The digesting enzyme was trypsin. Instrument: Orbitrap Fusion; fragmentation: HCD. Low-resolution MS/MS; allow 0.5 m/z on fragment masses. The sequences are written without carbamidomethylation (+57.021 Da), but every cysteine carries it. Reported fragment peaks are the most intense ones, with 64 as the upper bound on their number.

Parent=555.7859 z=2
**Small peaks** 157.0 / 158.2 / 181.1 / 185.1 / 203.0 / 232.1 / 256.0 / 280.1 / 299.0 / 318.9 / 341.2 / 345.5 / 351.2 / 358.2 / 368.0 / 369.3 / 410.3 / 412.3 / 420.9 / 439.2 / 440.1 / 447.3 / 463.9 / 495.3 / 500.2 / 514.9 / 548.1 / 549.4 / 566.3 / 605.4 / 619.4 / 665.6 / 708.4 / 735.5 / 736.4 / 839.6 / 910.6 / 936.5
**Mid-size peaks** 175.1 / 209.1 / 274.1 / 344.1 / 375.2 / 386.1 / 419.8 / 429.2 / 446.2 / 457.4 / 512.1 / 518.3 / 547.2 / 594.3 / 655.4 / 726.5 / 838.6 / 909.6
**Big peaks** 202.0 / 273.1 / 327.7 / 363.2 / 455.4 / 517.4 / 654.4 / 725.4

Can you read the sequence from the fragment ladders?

In neutral form, the 2+ precursor at m/z 555.7859 has a mass of 1109.557 Da.

y ladder, read from the C-terminal end, beginning with water plus a proton (19.018):
y1 175.1: +156.1 = R
y3 375.2: +200.1 = a gap consistent with A + E, or L/I + S, or T + V
y4 446.2: +71.0 = A
y5 517.4: +71.2 = A
y6 654.4: +137.0 = H
y7 725.4: +71.0 = A
y8 838.6: +113.2 = L/I
y9 909.6: +71.0 = A
Last y -> MH+ (whole peptide): 201.0 = a gap consistent with N + S

b series, N-terminal residue first, counted from a proton (1.007):
b2 202.0: +201.0 = a gap consistent with N + S
b3 273.1: +71.1 = A
b4 386.1: +113.0 = L/I
b5 457.4: +71.3 = A
b6 594.3: +136.9 = H
b8 736.4: +142.1 = tentatively A + A
b10 936.5: +200.1 = a gap consistent with A + E, or L/I + S, or T + V
Whole peptide (MH+, less water) minus the last b ion: 156.1 = R

Partial sequence: {201.0}ALAHAA{200.1}R. Mass does not tell L from I, so L stands for either.

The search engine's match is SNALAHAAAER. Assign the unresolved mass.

201.0 Da is SN, whose residues add up to 201.075.
200.1 Da is AE, whose residues add up to 200.080.
Its calculated mass is 1109.558 Da, and the precursor gives 1109.557.

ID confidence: confident
Peaks accounted for: 654.4 is y6; 517.4 is y5; 273.1 is b3; 725.4 is y7; 202.0 is b2; 327.7 is y6++; 455.4 is y9++; 363.2 is y7++; 838.6 is y8; 446.2 is y4; 726.5 is y7 13C; 419.8 is y8++; 175.1 is y1; 909.6 is y9; 518.3 is y5 13C; 655.4 is y6 13C; 375.2 is y3; 386.1 is b4; 512.1 is y10++; 594.3 is b6; 429.2 is y4-NH3 or a5; 457.4 is b5; 185.1 is b2-NH3; 910.6 is y9 13C; 500.2 is y5-NH3; 447.3 is y4 13C; 839.6 is y8 13C; 256.0 is b3-NH3; 157.0 is y1-H2O; 936.5 is b10; 439.2 is b5-H2O; 566.3 is a6; 736.4 is b8